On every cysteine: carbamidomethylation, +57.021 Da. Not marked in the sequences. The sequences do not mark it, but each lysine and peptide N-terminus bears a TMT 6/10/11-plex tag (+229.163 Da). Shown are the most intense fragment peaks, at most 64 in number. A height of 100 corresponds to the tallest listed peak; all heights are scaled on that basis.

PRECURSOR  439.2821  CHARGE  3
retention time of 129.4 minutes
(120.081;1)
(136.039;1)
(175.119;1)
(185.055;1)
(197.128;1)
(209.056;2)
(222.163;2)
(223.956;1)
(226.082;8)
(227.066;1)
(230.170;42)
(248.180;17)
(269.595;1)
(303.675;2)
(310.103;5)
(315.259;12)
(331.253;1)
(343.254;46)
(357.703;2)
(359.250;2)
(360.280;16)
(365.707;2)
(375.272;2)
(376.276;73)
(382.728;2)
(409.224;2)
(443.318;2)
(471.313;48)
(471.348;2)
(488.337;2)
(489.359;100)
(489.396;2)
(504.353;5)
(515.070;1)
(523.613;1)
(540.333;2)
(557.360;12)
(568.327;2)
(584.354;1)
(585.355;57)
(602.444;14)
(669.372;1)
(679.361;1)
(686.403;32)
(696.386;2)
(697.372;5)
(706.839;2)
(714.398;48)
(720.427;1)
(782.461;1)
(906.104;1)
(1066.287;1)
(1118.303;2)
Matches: {"LQNEILK": "confident, 99%"}
Modifications: only the fixed ones
Calculated monoisotopic mass: 1314.8277 Da
Protein's organism: Homo sapiens
Order not shown by the fragments: none
Fragment annotation: y2 489.359, y1 376.276, b3 585.355, b4 714.398, b2 471.313, b1 343.254, intact tag 230.170, a4 686.403, y3 602.444, a3 557.360, a1 315.259, b4-NH3 697.372, a2 443.318, b3-NH3 568.327, y2-H2O 471.348, y1-NH3 359.250, b4-H2O 696.386

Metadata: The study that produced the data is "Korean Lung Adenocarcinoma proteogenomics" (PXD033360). Origin (species): Homo sapiens. Experimental condition: material: lung tissue; clinical group: never-smoker lung adenocarcinoma without EGFR or ALK alteration; extract: tryptic peptides, high-pH reversed-phase fraction, global proteome; fraction: 5. Proteins were cut into peptides with trypsin. The instrument in this experiment was Q Exactive; ions were fragmented by HCD.